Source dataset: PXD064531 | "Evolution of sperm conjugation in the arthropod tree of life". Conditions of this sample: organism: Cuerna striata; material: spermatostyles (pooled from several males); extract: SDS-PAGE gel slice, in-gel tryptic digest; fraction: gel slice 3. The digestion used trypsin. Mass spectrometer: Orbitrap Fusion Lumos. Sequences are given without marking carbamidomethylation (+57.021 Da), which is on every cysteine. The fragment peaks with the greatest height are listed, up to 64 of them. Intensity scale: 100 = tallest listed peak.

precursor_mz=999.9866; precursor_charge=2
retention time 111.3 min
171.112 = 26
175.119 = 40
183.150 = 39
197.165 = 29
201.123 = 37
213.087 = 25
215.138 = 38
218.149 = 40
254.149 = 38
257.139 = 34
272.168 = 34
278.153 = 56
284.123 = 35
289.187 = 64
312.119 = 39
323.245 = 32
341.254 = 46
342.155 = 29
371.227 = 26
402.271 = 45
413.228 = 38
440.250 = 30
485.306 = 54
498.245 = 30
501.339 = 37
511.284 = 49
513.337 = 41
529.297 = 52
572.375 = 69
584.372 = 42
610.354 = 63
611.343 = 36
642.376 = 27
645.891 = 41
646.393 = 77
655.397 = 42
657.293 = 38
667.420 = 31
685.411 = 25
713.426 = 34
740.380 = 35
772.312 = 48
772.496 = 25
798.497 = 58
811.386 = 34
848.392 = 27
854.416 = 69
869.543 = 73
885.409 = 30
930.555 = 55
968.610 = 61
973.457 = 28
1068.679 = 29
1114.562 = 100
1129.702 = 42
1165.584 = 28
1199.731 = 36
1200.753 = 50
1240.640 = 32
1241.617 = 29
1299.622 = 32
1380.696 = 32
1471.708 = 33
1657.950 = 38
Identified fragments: 278.153 y2+; 657.293 y5+; 772.312 y6+; 885.409 y7+; 848.392 y14++; 498.245 b5+; 740.380 b7+; 854.416 b8+; 1114.562 b10+; 1471.708 b13+
Proposed sequence: GVFHGIENFILDESYMK, 99%
Monoisotopic mass: 1997.9557 Da
Intensity explained: 18%
Measured neutral mass: 1997.959 Da
Order taken from the database: G1-F3, H4-G5, I6-E7, F9-I10, S14-Y15, M16-K17